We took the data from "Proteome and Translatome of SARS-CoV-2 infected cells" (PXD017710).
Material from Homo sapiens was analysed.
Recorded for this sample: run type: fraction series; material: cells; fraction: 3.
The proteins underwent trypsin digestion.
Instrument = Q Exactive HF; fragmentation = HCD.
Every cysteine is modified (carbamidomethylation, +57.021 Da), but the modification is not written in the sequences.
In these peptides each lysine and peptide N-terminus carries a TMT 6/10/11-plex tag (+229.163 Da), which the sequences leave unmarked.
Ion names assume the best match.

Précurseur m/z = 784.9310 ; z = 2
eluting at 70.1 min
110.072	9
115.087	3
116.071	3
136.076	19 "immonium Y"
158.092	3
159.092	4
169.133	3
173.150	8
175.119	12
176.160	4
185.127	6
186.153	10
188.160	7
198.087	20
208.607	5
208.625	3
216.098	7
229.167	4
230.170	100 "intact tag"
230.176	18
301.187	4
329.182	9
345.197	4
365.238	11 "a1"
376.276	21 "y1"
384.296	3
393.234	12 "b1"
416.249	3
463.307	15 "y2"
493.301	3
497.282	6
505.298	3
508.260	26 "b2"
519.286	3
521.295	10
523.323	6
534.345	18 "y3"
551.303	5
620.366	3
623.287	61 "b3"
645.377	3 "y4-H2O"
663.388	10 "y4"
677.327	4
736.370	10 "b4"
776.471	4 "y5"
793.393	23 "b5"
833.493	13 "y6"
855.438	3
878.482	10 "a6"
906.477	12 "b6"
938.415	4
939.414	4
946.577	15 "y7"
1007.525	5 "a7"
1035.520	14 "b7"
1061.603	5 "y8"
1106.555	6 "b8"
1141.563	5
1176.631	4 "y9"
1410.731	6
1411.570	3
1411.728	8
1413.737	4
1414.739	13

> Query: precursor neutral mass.
1567.847 Da, obtained as 2 × (m/z − 1.00728).

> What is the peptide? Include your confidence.
YDDLGLEASK [very strong]

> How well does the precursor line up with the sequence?
Calculated m/z: 784.9322; error: -1.6 ppm.

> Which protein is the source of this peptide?
LIM domain-containing protein 1 (LIMD1, Q9UGP4), residues 4 to 13.

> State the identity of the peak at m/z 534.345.
The peak at m/z 534.345 is the ion y3, which here means the last 3 residues (ASK), charge 1+.

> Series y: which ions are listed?
y1, y2, y3, y4, y5, y6, y7, y8 and y9.